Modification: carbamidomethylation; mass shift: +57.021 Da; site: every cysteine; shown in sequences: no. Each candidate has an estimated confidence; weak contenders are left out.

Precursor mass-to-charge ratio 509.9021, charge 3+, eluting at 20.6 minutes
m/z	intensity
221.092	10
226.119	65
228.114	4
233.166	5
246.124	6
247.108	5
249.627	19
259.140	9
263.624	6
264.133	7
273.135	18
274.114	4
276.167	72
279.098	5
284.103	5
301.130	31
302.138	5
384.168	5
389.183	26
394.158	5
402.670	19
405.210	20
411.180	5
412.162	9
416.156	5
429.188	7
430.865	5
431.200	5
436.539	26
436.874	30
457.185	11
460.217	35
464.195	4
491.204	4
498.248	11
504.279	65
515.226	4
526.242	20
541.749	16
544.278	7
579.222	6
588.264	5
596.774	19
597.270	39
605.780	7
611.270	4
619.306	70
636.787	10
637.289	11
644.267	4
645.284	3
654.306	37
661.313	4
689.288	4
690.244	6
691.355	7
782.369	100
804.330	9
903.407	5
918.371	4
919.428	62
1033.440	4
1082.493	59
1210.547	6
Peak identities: y6 = 782.369, y2 = 276.167, y5 = 619.306, y4 = 504.279, internal PQ = 226.119, y7 = 919.428, y8 = 1082.493, y9-17^2+ = 597.270, y10^2+ = 654.306, y7^2+ = 460.217, internal YH = 301.130, y10^3+ isotope = 436.874, y10^3+ = 436.539, internal YPQ = 389.183, y3 = 405.210, internal PQYH = 526.242, y9-18^2+ = 596.774, internal YH-28 = 273.135, y8^2+ = 541.749, b2 = 221.092, y2-17 = 259.140, internal PQYHYD = 804.330, internal QYH = 429.188, y9^2+ = 605.780, internal YHYD = 579.222, y9 = 1210.547, internal HYD = 416.156, internal YD = 279.098, internal YHY = 464.195, internal HYDV = 515.226
Shortlist:
1) GYPQYHYDVETR (confident)
Mods: none | Chemical formula: C69H94N18O22 | Calculated mass: 1526.6790 Da | Precursor mass error: +3.6 ppm | Explained intensity: 80% | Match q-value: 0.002 | From protein: Arylphorin (LOC113516268, Q24995) | Species: Galleria mellonella

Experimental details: Organism(s): Galleria mellonella. Recorded for this sample: material: saliva; time: larva; medium: beeswax. Proteins were digested with trypsin. Data were collected on Q Exactive HF.